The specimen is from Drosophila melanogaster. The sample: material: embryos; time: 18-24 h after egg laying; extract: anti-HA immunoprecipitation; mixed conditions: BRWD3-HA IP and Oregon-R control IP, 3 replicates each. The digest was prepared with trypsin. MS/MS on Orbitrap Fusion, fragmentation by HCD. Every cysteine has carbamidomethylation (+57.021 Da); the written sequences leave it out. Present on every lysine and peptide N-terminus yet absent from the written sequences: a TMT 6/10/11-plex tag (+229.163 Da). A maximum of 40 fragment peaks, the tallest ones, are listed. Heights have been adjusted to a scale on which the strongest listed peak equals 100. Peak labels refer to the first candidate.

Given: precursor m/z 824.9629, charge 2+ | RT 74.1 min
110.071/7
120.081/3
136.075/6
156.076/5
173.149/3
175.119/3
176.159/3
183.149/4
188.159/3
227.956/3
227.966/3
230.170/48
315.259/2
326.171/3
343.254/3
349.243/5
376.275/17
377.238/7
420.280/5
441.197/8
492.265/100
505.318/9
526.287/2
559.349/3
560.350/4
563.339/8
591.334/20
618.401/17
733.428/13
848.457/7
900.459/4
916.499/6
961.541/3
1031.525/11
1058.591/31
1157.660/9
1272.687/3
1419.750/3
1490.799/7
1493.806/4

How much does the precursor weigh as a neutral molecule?
Take the m/z, subtract 1.00728, multiply what remains by 2, and you get 1647.911 Da.

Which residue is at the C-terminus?
It is lysine (K).

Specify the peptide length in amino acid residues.
The peptide has 10 residues.

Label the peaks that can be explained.
b2 492.265, intact tag 230.170, y7 1058.591, b3 591.334, y1 376.275, y3 618.401, y4 733.428, b7 1031.525, y2 505.318, y8 1157.660, int PIN(deam)D 441.197, a3 563.339, y5 848.457, b1 377.238, b6 916.499, a1 349.243, immonium F 120.081, y6 961.541, int PIN(deam) 326.171, y9 1272.687

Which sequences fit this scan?
* FDVPIN(deam)DIEK, 99%

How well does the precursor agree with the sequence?
The theoretical value, m/z 824.9635, yields a relative error of -0.8 ppm.

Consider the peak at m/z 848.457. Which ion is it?
m/z 848.457 is identified as y5, representing the last 5 residues (NDIEK), charge 1+.

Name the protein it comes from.
Small ribosomal subunit protein uS8A (RpS15Aa, P48149), residues 79 to 88.

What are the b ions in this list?
b1, b2, b3, b6 and b7.